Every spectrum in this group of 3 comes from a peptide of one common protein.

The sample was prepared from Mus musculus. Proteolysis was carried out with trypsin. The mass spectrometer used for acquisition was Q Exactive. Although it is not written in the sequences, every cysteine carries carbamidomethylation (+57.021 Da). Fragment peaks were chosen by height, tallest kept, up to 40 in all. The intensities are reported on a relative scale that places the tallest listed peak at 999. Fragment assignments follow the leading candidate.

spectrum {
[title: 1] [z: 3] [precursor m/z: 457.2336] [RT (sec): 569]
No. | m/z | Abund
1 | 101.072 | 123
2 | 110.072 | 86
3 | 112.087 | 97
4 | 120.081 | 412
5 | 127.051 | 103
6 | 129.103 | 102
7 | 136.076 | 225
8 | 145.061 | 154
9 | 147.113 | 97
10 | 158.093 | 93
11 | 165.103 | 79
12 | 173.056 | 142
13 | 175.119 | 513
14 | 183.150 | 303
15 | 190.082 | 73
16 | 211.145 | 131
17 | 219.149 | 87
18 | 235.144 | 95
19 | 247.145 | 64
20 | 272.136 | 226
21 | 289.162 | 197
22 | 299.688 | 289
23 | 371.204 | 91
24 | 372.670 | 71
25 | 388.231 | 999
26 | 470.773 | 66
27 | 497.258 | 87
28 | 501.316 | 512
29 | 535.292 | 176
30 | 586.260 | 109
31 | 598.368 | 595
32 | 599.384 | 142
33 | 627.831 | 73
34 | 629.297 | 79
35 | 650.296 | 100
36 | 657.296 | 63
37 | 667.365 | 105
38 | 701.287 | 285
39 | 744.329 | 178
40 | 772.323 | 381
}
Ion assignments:
Imm-Q: 101.072
Imm-R-17: 112.087
a2: 145.061
y1-17: 158.093
b2: 173.056
y1: 175.119
PI-28 internal: 183.150
PI internal: 211.145
y2-17: 272.136
y2: 289.162
y5^2: 299.688
y3-17: 371.204
y3: 388.231
y8^2: 470.773
y4: 501.316
y9^2: 535.292
b5: 586.260
y5: 598.368
y11^2: 627.831
b6: 701.287
a7: 744.329
b7: 772.323
Assignment: DGQERDAPIVNR - secure

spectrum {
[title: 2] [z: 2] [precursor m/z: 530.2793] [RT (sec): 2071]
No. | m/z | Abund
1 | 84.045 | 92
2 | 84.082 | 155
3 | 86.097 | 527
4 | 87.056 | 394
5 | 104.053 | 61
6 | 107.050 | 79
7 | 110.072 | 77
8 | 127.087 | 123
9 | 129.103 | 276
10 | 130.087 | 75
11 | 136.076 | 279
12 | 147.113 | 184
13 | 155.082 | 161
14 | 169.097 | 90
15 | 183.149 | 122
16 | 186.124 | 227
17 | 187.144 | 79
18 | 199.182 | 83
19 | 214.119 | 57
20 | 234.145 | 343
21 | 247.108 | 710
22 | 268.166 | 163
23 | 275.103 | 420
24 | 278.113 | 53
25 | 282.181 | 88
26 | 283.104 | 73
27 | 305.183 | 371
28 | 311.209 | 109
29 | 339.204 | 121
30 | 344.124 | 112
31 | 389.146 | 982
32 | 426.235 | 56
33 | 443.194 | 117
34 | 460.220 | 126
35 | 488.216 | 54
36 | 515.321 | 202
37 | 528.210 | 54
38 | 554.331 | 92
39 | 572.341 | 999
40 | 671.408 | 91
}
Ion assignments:
a1: 84.045
Imm-K-17: 84.082
Imm-L/I: 86.097
Imm-N: 87.056
GP-28 internal: 127.087
y1-18: 129.103
y1-17: 130.087
Imm-Y: 136.076
y1: 147.113
GP internal: 155.082
NV-28 internal: 186.124
NV internal: 214.119
y2: 234.145
a2: 247.108
GPL internal: 268.166
b2: 275.103
YN internal: 278.113
PLA internal: 282.181
y3: 305.183
GPLA internal: 339.204
b3: 389.146
a4: 460.220
b4: 488.216
y5: 515.321
b5-17: 528.210
y6-18: 554.331
y6: 572.341
y7: 671.408
Assignment: [-17.0265]-QYNVGPLASK - secure

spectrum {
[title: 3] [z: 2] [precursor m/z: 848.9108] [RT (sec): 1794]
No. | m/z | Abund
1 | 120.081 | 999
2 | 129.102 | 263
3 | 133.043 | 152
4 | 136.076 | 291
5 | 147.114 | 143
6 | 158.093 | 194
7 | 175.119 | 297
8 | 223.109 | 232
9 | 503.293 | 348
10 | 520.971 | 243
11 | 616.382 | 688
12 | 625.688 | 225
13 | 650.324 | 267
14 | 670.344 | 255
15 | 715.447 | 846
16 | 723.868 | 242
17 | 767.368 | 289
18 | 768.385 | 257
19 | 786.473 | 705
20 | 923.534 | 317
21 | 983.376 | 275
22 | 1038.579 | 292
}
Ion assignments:
Imm-F: 120.081
Imm-C(cam): 133.043
Imm-Y: 136.076
y1-17: 158.093
y1: 175.119
a2: 223.109
y4: 503.293
y5: 616.382
y11^2: 650.324
y6: 715.447
y12^2: 723.868
y13^2: 767.368
y7: 786.473
y8: 923.534
y9: 1038.579
Assignment: YSFCTDHAVLVQTR - secure

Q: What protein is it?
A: Fibronectin (Fn1, P11276).